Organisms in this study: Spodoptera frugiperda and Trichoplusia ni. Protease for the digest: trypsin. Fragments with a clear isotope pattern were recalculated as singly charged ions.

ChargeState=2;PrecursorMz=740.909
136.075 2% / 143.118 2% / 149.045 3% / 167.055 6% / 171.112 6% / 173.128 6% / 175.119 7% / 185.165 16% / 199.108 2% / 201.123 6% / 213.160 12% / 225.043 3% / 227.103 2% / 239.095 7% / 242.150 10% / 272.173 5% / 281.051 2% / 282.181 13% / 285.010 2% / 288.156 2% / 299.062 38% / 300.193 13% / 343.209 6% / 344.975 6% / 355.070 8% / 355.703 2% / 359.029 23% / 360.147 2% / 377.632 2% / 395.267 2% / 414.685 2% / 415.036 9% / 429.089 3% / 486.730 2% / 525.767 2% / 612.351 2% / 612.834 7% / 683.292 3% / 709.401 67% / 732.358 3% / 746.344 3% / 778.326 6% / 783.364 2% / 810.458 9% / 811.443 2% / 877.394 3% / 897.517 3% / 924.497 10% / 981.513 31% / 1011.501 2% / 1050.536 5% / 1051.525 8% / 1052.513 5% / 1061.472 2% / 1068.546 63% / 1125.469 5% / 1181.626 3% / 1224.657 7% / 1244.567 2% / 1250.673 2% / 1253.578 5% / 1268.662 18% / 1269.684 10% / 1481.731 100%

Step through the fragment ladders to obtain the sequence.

The precursor is at m/z 740.909, its charge is 2+, and its neutral mass is 1479.803 Da.

Reading from the C-terminal end, the y series starts at water plus a proton (19.018):
y1 175.119: +156.101 = R
y2 272.173: +97.054 = P
y3 343.209: +71.036 = A
y(n) 612.351: +269.142 = an unassigned stretch
y(n) 709.401: +97.050 = P
y(n) 810.458: +101.057 = T
y(n) 924.497: +114.039 = N
y(n) 981.513: +57.016 = G
y(n) 1068.546: +87.033 = S
y(n) 1181.626: +113.080 = L/I
y(n) 1268.662: +87.036 = S
Mass difference, last y ion to MH+: 212.15 = maybe L/I + V; order not shown

b series | from N-terminus | start H+ (1.007):
b2 213.160: +212.153 = maybe L/I + V; order not shown
b3 300.193: +87.033 = S

These steps get as far as [212.153 Da]SLSGNTP[269.142 Da]APR, leaving the gaps open. L stands for leucine or isoleucine, which have the same mass.

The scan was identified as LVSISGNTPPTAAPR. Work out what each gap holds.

212.153 Da is LV, whose residues add up to 212.152.
269.142 Da is PTA, whose residues add up to 269.138.
Whole peptide: calculated 1479.805 Da, measured 1479.803.

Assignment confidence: 99%
Assigned peaks: 175.119 = y1, 272.173 = y2, 343.209 = y3, 612.351 = y6, 709.401 = y7, 810.458 = y8, 924.497 = y9, 981.513 = y10, 1068.546 = y11, 1181.626 = y12, 1268.662 = y13, 213.160 = b2, 300.193 = b3, 1051.525 = y11-NH3, 525.767 = y11-H2O++, 282.181 = b3-H2O, 395.267 = b4-H2O, 185.165 = a2, 171.112 = int TP-CO, 173.128 = int SI-CO, 199.108 = int TP, 201.123 = int SI, 288.156 = int SIS